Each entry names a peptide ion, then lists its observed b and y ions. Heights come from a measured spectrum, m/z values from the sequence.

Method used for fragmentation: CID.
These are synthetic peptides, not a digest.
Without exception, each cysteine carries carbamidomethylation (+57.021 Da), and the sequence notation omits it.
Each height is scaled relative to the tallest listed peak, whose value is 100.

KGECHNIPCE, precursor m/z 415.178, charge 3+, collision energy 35
[148.060, 12] [y1] [158.087, 1] [b3^2] [186.124, 1] [b2] [238.102, 1] [b4^2]
[306.632, 1] [b5^2] [308.091, 1] [y2] [315.166, 1] [b3] [363.653, 6] [b6^2]
[385.169, 3] [y6^2] [405.144, 11] [y3] [420.195, 12] [b7^2] [465.184, 1] [y7^2]
[468.721, 13] [b8^2] [475.197, 1] [b4] [518.228, 1] [y4] [548.737, 100] [b9^2]
[558.216, 3] [y9^2] [612.256, 1] [b5] [632.271, 1] [y5] [726.299, 1] [b6]
[769.330, 1] [y6] [839.383, 1] [b7] [929.360, 1] [y7] [936.436, 1] [b8]

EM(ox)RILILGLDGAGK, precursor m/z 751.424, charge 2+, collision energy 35
[275.171, 2] [y3] [277.085, 1] [b2] [309.166, 2] [y7^2] [332.193, 30] [y4]
[365.708, 1] [y8^2] [422.250, 1] [y9^2] [433.186, 5] [b3] [443.265, 3] [b7^2]
[447.220, 7] [y5] [471.776, 3] [b8^2] [528.318, 8] [b9^2] [535.334, 2] [y11^2]
[546.270, 12] [b4] [560.304, 3] [y6] [613.385, 4] [y12^2] [614.342, 4] [b11^2]
[617.325, 21] [y7] [659.354, 42] [b5] [678.371, 9] [b13^2] [686.903, 100] [y13^2]
[730.409, 29] [y8] [772.439, 13] [b6] [843.493, 19] [y9] [885.523, 16] [b7]
[942.544, 4] [b8] [956.578, 34] [y10] [1055.628, 10] [b9] [1069.662, 19] [y11]
[1170.655, 40] [b10] [1225.763, 2] [y12] [1227.677, 4] [b11] [1298.714, 11] [b12]
[1355.735, 12] [b13] [1372.798, 3] [y13]

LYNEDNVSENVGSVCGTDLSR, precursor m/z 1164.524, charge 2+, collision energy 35
[375.235, 5] [y3] [391.198, 1] [b3] [490.262, 5] [y4] [520.240, 2] [b4]
[526.245, 1] [y10^2] [591.310, 2] [y5] [632.801, 1] [y12^2] [635.267, 3] [b5]
[648.331, 16] [y6] [697.322, 1] [y13^2] [749.310, 2] [b6] [790.373, 4] [y15^2]
[808.362, 53] [y7] [848.378, 14] [b7] [907.430, 20] [y8] [935.411, 3] [b8]
[994.462, 22] [y9] [1026.450, 10] [y19^2] [1051.484, 100] [y10] [1064.453, 7] [b9]
[1107.982, 1] [y20^2] [1150.552, 16] [y11] [1178.496, 2] [b10] [1264.595, 31] [y12]
[1277.564, 31] [b11] [1334.586, 6] [b12] [1393.638, 14] [y13] [1421.618, 4] [b13]
[1480.670, 67] [y14] [1520.686, 10] [b14] [1579.738, 7] [y15] [1680.717, 4] [b15]
[1693.781, 7] [y16] [1737.738, 1] [b16] [1808.808, 3] [y17] [1838.786, 1] [b17]
[1937.851, 2] [y18] [1953.813, 2] [b18]

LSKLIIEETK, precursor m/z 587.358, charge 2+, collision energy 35
[201.123, 2] [b2] [248.160, 24] [y2] [278.197, 1] [b5^2] [310.169, 6] [y5^2]
[329.218, 16] [b3] [377.203, 7] [y3] [399.260, 3] [b7^2] [423.253, 10] [y7^2]
[442.302, 46] [b4] [487.300, 100] [y8^2] [506.246, 20] [y4] [514.305, 10] [b9^2]
[530.816, 38] [y9^2] [555.386, 49] [b5] [619.330, 55] [y5] [668.471, 13] [b6]
[732.414, 81] [y6] [797.513, 12] [b7] [845.498, 91] [y7] [926.556, 27] [b8]
[973.593, 14] [y8] [1027.603, 8] [b9] [1060.625, 5] [y9]